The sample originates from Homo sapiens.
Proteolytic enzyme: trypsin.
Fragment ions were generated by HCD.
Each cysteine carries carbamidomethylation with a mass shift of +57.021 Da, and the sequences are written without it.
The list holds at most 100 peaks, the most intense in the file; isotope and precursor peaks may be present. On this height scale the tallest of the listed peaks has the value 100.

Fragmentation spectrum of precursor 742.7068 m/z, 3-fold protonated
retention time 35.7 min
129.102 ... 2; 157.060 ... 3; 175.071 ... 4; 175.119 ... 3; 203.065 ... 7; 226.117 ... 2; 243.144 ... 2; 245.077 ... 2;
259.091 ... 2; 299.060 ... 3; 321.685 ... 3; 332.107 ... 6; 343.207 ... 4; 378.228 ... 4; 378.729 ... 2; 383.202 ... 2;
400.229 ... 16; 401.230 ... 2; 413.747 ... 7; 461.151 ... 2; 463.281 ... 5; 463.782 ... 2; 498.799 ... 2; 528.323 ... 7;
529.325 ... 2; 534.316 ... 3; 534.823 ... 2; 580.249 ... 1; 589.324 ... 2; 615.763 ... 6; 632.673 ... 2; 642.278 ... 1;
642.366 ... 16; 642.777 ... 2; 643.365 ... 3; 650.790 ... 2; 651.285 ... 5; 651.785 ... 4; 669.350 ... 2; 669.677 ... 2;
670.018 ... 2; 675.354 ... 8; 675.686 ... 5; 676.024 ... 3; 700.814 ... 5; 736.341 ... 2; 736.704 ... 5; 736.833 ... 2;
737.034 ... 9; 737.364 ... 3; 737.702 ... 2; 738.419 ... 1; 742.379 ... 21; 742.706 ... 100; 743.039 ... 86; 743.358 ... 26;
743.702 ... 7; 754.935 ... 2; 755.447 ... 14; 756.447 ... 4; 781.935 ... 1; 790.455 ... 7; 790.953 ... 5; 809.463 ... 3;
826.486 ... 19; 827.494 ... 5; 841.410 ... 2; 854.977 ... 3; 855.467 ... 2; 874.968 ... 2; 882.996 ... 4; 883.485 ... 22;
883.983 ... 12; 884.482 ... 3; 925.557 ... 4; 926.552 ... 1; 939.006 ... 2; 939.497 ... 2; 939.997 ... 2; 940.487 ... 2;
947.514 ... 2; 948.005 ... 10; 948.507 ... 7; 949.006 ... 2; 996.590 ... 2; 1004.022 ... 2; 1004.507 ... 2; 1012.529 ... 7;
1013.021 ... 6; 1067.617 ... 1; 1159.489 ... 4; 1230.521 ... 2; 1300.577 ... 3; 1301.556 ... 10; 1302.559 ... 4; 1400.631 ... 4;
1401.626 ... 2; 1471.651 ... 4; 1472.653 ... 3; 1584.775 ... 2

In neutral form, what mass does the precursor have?
Mass (neutral) 2225.099 Da, computed as (m/z − 1.00728) × 3.

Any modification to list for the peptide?
Yes. Modification list: deamidation on Q6.

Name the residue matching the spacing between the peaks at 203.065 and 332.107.
Observed difference: 129.042. Matching residue: glutamate (E). Residue mass: 129.043.

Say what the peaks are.
175.12,y1+ +R
343.21,y3+ +PA
400.23,y4+ +G
528.32,y5+ +K
642.37,y6+ +N
321.69,y6++
755.45,y7+ +L
378.23,y7++
826.49,y8+ +A
413.75,y8++
925.56,y9+ +V
463.28,y9++
996.59,y10+ +A
498.80,y10++
1067.62,y11+ +A
534.32,y11++
754.94,y15++
790.46,y16++ +A
854.98,y17++ +Q[+0.9840]
883.49,y18++ +G
948.01,y19++ +E
1012.53,y20++ +E
675.35,y20+++
203.07,b2+ +SD
332.11,b3+ +E
461.15,b4+ +E
1159.49,b11+
580.25,b11++
1230.52,b12+ +A
615.76,b12++
1301.56,b13+ +A
651.29,b13++
1400.63,b14+ +V
700.81,b14++
1471.65,b15+ +A
736.34,b15++
383.20,y4-NH3+
738.42,y7-NH3+
809.46,y8-NH3+
781.94,y16-NH3++
874.97,y18-NH3++
939.01,y19-H2O++
939.50,y19-NH3++
1004.02,y20-NH3++
642.28,b13-H2O++
642.78,b13-NH3++
175.07,a2+
736.70,p-H2O+++
737.03,p-NH3+++
742.71,p+++
226.12,internal GPA
243.14,internal NK
245.08,internal DE
259.09,internal EE
378.73,y7++ isotope
401.23,y4+ isotope
463.78,y9++ isotope
529.33,y5+ isotope
534.82,y11++ isotope
643.37,y6+ isotope
651.79,b13++ isotope
675.69,y20+++ isotope
676.02,y20+++ 2nd isotope
737.36,p-NH3+++ isotope
737.70,p-NH3+++ 2nd isotope
743.04,p+++ isotope
756.45,y7+ isotope
790.95,y16++ isotope
827.49,y8+ isotope
883.98,y18++ isotope
884.48,y18++ 2nd isotope
926.55,y9+ isotope
940.00,y19-NH3++ isotope
948.51,y19++ isotope
949.01,y19++ 2nd isotope
1302.56,b13+ isotope
1401.63,b14+ isotope
1472.65,b15+ isotope

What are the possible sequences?
SDEEGQ[+0.9840]ALRGDAAVALNKGPAR - confident, 99%